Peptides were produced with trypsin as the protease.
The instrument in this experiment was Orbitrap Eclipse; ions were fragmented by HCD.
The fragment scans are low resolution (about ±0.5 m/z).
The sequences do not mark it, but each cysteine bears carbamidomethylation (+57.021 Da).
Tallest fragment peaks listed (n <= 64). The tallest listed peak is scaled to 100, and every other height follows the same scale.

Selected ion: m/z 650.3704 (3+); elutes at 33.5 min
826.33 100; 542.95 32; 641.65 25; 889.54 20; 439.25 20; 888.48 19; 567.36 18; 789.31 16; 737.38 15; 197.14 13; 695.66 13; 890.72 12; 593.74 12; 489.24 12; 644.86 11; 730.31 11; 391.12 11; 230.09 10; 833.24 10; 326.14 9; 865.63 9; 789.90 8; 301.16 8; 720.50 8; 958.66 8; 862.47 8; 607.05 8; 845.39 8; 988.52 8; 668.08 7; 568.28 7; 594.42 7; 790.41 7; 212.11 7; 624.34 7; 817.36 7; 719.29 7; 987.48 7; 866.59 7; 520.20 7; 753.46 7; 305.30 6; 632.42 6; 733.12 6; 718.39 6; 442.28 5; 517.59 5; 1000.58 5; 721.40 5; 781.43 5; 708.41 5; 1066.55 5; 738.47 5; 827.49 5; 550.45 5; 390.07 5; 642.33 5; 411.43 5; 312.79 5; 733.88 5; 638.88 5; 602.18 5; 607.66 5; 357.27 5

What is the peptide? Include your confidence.
GLKPNNLKPVVAEFHGTK
Confidence: 99%

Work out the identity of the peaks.
305.30 y3 +GTK, 442.28 y4 +H, 718.39 y6 +EF, 789.31 y7 +A, 888.48 y8 +V, 987.48 y9 +V, 542.95 y10++ +P, 607.05 y11++ +K, 826.33 y15++, 593.74 y16+++ +K, 624.34 b6, 737.38 b7 +L, 865.63 b8 +K, 230.09 y2-H2O, 738.47 b7 M+1

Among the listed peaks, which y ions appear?
y3, y4, y6, y7, y8, y9, y10, y11, y15 and y16.

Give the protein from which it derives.
Serotransferrin (TF, Q29443, Bos taurus), residues 89 to 106.

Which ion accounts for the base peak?
The peak at m/z 826.33 is y15++: the last 15 residues (PNNLKPVVAEFHGTK), charge 2+.